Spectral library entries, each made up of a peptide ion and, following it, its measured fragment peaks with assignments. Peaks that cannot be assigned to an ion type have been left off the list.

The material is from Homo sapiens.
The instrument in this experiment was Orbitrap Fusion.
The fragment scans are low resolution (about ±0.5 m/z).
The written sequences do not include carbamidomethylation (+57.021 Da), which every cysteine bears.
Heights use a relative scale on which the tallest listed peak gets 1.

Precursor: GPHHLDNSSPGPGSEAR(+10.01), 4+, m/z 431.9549
155.10;0.396 (b2)
167.11;0.206 (y1-H2O)
185.07;0.464 (y1)
256.14;0.580 (y2)
313.77;0.310 (y6++)
385.30;0.131 (y3)
386.23;0.220 (b7++)
420.89;0.342 (b8-H2O++)
429.89;0.267 (b8++)
472.29;0.414 (y4)
511.21;0.156 (y5-H2O)
529.24;1.000 (y5)
530.24;0.268 (y5 iso1)
542.19;0.163 (b5)
626.34;0.402 (y6)
Estimated probability: 99%

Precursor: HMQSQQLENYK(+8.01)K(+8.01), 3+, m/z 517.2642
136.07;0.220 (Y immonium)
137.13;1.000 (y1-H2O)
155.04;0.249 (y1)
269.08;0.265 (b2)
291.18;0.125 (y2)
379.16;0.262 (b3-H2O)
397.16;0.175 (b3)
466.18;0.187 (b4-H2O or b11+++)
484.11;0.237 (b4)
568.44;0.247 (y4 or y9-H2O++)
612.27;0.189 (b5)
679.38;0.229 (y5-H2O)
697.41;0.206 (y5)
740.34;0.143 (b6)
810.43;0.128 (y6)
Estimated probability: 99%

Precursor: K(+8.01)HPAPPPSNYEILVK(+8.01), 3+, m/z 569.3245
155.13;0.281 (y1)
254.20;0.219 (y2)
256.21;0.400 (b2-H2O)
270.27;1.000 (b5++)
274.12;0.424 (b2)
318.75;0.542 (b6++)
353.20;0.172 (b3-H2O)
367.36;0.170 (y3 or b7++)
371.25;0.469 (b3)
442.29;0.500 (b4)
443.29;0.184 (b4 iso1)
480.38;0.135 (y4)
539.36;0.406 (b5)
575.52;0.209 (y10-H2O++)
584.53;0.414 (y10++)
609.43;0.151 (y5)
633.19;0.260 (y11++)
886.54;0.135 (y7)
973.58;0.175 (y8)
1053.57;0.129 (y9-NH3)
1070.58;0.334 (y9)
1071.57;0.196 (y9 iso1)
1167.67;0.118 (y10)
Estimated probability: 99%

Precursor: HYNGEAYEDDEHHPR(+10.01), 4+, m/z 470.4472
167.06;0.074 (y1-H2O)
185.12;0.360 (y1)
264.18;0.082 (y2-H2O)
265.12;0.154 (y2-NH3)
273.17;0.255 (a2)
282.15;1.000 (y2)
301.12;0.434 (b2)
397.19;0.247 (b3-H2O)
401.25;0.126 (y3-H2O)
415.20;0.116 (b3)
418.34;0.103 (b7++)
419.22;0.532 (y3)
420.22;0.125 (y3 iso1)
455.14;0.153 (b4-NH3)
458.18;0.264 (y7++)
513.92;0.332 (y8-H2O++)
522.71;0.228 (y8++)
556.34;0.318 (y4)
557.32;0.098 (y4 iso1)
573.23;0.117 (a5)
583.26;0.086 (b5-H2O)
601.26;0.396 (b5)
602.22;0.134 (b5 iso1)
604.41;0.291 (y9++)
644.36;0.074 (a6)
655.27;0.104 (b6-NH3)
672.27;0.211 (b6)
673.22;0.109 (b6 iso1)
685.31;0.142 (y5)
800.37;0.127 (y6)
915.37;0.256 (y7)
916.36;0.076 (y7 iso1)
1044.44;0.122 (y8)
1045.46;0.094 (y8 iso1)
Estimated probability: 99%

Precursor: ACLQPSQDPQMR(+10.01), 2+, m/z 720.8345
185.12;0.086 (y1)
204.11;0.114 (a2)
215.05;0.113 (b2-NH3)
232.06;0.521 (b2)
298.21;0.133 (y2-H2O)
345.17;0.174 (b3)
484.83;0.056 (y8++)
523.32;0.055 (y4-H2O)
541.31;0.718 (y4)
656.33;0.063 (y5)
784.48;0.035 (y6)
871.41;0.060 (y7)
950.38;0.059 (y8-H2O)
968.48;1.000 (y8)
969.45;0.431 (y8 iso1)
1078.53;0.025 (y9-H2O)
1079.47;0.088 (y9-NH3)
1080.45;0.028 (y9-NH3 iso1)
1096.51;0.109 (y9)
1209.61;0.068 (y10)
1210.57;0.045 (y10 iso1)
Estimated probability: 99%

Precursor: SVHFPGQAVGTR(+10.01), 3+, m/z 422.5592
120.14;0.359 (F immonium)
159.07;0.216 (a2)
167.12;0.207 (y1-H2O)
185.19;0.477 (y1)
257.17;0.162 (y5++)
268.19;0.119 (y2-H2O)
286.22;0.127 (y2)
313.21;0.229 (b6++)
324.19;0.912 (b3)
343.21;1.000 (y3)
442.29;0.609 (y4)
471.24;0.491 (b4)
472.26;0.160 (b4 iso1)
513.30;0.578 (y5)
514.30;0.133 (y5 iso1)
625.27;0.170 (b6)
753.38;0.089 (b7)
Estimated probability: 99%